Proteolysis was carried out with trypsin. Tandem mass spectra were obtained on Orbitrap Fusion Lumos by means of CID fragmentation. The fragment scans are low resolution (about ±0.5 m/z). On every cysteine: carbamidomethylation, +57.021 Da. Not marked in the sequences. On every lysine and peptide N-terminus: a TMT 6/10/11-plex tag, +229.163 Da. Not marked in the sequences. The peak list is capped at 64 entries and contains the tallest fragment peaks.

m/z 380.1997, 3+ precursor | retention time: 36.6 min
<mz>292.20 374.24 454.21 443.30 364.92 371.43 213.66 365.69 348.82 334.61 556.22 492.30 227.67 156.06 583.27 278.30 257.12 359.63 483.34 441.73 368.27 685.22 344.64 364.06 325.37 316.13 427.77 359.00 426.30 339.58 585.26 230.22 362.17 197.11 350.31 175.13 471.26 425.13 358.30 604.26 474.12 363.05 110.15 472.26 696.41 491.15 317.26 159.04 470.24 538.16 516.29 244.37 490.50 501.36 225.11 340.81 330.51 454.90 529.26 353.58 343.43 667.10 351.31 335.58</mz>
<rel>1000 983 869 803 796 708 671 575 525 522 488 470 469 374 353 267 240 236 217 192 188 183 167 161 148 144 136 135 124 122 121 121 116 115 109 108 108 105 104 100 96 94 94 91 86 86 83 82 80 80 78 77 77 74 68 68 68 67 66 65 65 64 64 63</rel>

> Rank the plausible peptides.
SHEIWTH - 0.99

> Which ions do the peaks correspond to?
156.06 -> y1 | 257.12 -> y2 | 443.30 -> y3 | 556.22 -> y4 | 685.22 -> y5 | 343.43 -> y5(2+) | 454.21 -> b2 | 227.67 -> b2(2+) | 583.27 -> b3 | 292.20 -> b3(2+) | 696.41 -> b4 | 348.82 -> b4(2+) | 441.73 -> b5(2+) | 492.30 -> b6(2+) | 425.13 -> y3-H2O | 483.34 -> b6-H2O(2+) | 426.30 -> a2 | 374.24 -> precursor-H2O(3+) | 110.15 -> immonium H | 159.04 -> immonium W

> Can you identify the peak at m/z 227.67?
The ion at m/z 227.67 is b2(2+), corresponding to the first 2 residues (SH), charge 2+.

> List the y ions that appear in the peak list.
y1, y2, y3, y4 and y5.

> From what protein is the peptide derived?
Sex hormone-binding globulin (SHBG, P04278), residues 382 to 388.

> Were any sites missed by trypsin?
No, none.